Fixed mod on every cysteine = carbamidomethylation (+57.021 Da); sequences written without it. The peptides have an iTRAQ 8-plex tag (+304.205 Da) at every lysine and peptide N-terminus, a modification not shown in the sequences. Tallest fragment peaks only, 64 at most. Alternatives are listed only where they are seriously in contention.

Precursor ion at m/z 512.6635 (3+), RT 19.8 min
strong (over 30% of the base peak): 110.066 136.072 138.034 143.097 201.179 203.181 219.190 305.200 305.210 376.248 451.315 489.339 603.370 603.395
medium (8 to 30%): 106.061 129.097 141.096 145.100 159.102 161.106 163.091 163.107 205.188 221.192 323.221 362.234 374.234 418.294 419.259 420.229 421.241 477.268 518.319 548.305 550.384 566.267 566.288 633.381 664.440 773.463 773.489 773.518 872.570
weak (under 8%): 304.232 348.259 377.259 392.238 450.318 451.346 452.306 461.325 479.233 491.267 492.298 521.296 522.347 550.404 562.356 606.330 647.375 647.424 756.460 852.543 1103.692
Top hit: ALNLGVNVK (high, 99%)
Modifications: only the fixed ones
Chemical formula: C55[13C]14H122N18[15N]2O18
Calculated monoisotopic mass: 1534.9656 Da
Error: +2.0 ppm
Intensity explained: 27%
Cleavages seen: 7 of 8
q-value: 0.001
Measured neutral mass: 1534.969 Da
Marked peaks:
m/z 305.210: intact tag
m/z 348.259: a(1)
m/z 376.248: b(1)
m/z 451.315: y(1)
m/z 489.339: b(2)
m/z 550.384: y(2)
m/z 603.370: b(3)
m/z 664.440: y(3)
m/z 756.460: b(5)-17
m/z 773.489: b(5)

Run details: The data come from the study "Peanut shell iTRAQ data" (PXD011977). Sample source (organism): Arachis hypogaea. Sample conditions: run type: fraction series; material: shell; extract: high-pH reversed-phase peptide fraction; itraq channels: mixed treatment conditions. The protein sample was treated with trypsin for digestion. These spectra were measured on TripleTOF 5600.